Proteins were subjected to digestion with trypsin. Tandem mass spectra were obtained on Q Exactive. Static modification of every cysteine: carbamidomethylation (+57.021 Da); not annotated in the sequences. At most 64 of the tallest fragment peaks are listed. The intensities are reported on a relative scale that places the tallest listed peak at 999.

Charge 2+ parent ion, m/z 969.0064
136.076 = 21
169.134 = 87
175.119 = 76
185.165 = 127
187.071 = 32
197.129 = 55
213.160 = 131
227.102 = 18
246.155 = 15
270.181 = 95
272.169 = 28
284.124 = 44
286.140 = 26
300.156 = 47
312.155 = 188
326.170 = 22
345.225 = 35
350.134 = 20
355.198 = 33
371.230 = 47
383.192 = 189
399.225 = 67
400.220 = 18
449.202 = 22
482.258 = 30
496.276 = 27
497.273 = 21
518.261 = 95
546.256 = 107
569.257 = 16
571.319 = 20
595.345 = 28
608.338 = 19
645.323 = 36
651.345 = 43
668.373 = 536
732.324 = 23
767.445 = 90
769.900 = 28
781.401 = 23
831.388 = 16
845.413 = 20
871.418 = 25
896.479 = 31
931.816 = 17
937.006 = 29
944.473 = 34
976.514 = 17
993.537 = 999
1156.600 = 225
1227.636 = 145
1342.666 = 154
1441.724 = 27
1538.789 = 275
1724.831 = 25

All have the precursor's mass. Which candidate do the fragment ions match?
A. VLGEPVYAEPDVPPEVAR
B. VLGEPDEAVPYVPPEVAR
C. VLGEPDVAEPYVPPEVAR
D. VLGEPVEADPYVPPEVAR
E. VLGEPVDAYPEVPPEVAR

E, which is VLGEPVDAYPEVPPEVAR. Matched b and y ions: 16 for A, 14 for B, 17 for C, 16 for D and 23 for E.

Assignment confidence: 0.99
Annotated peaks:
136.076	Y immonium
169.134	internal-PV-CO
175.119	y1
185.165	a2
187.071	internal-GE
197.129	internal-PV
213.160	b2
227.102	internal-EP
246.155	y2
270.181	b3
284.124	internal-GEP
286.140	internal-VDA
300.156	internal-LGE
312.155	internal-PVD
326.170	internal-EPV
345.225	y3
350.134	internal-DAY
371.230	a4
383.192	internal-GEPV
399.225	b4
449.202	internal-VDAY
496.276	b5
497.273	y9²⁺
546.256	internal-PVDAY
571.319	y5
595.345	b6
651.345	y6-NH3
668.373	y6
767.445	y7
769.900	y14²⁺
781.401	b8
896.479	y8
944.473	b9
976.514	y9-NH3
993.537	y9
1156.600	y10
1227.636	y11
1342.666	y12
1441.724	y13
1538.789	y14
1724.831	y16